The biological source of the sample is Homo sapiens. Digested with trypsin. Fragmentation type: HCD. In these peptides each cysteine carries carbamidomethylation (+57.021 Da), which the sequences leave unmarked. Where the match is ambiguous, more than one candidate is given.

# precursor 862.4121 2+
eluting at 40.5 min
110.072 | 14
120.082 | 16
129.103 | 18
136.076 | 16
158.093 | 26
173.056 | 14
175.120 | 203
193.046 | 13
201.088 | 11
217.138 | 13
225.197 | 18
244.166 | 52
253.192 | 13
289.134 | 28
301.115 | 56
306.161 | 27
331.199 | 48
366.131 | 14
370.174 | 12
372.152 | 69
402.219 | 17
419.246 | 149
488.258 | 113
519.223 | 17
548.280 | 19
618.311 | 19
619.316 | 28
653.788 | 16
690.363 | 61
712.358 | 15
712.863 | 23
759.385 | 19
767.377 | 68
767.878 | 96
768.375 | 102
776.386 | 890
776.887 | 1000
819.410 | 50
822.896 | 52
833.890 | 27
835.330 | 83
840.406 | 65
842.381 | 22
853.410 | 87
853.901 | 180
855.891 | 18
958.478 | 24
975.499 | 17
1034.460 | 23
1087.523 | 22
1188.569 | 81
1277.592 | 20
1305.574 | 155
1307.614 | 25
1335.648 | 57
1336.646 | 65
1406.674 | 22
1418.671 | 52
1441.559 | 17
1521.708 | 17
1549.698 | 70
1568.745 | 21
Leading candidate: GDQAFTEREAAEIMR [firm]
Bonds covered: 11 of 14; Protein's organism: Homo sapiens; Measured neutral mass: 1722.810 Da; Residues the ladder does not order: T6-E7, A10-E12
Fragment ions:
110.072 | 14 none
120.082 | 16 immonium F
129.103 | 18 none
136.076 | 16 none
158.093 | 26 y1-NH3
173.056 | 14 b2
175.120 | 203 y1
193.046 | 13 none
201.088 | 11 int(EA)
217.138 | 13 none
225.197 | 18 none
244.166 | 52 none
253.192 | 13 none
289.134 | 28 y2-NH3
301.115 | 56 b3
306.161 | 27 y2
331.199 | 48 none
366.131 | 14 none
370.174 | 12 none
372.152 | 69 b4
402.219 | 17 y3-NH3
419.246 | 149 y3
488.258 | 113 y8²⁺
519.223 | 17 b5
548.280 | 19 none
618.311 | 19 none
619.316 | 28 none
653.788 | 16 none
690.363 | 61 y6
712.358 | 15 y12²⁺
712.863 | 23 y12²⁺ iso1
759.385 | 19 none
767.377 | 68 y13-H2O²⁺
767.878 | 96 y13-NH3²⁺
768.375 | 102 y13-NH3²⁺ iso1
776.386 | 890 y13²⁺
776.887 | 1000 y13²⁺ iso1
819.410 | 50 y7
822.896 | 52 none
833.890 | 27 y14²⁺
835.330 | 83 none
840.406 | 65 none
842.381 | 22 none
853.410 | 87 parent-H2O²⁺
853.901 | 180 parent-NH3²⁺
855.891 | 18 none
958.478 | 24 y8-NH3
975.499 | 17 y8
1034.460 | 23 b9
1087.523 | 22 y9-NH3
1188.569 | 81 y10-NH3
1277.592 | 20 none
1305.574 | 155 b12
1307.614 | 25 none
1335.648 | 57 y11-NH3
1336.646 | 65 y11-NH3 iso1
1406.674 | 22 y12-NH3
1418.671 | 52 b13
1441.559 | 17 none
1521.708 | 17 a14
1549.698 | 70 b14
1568.745 | 21 none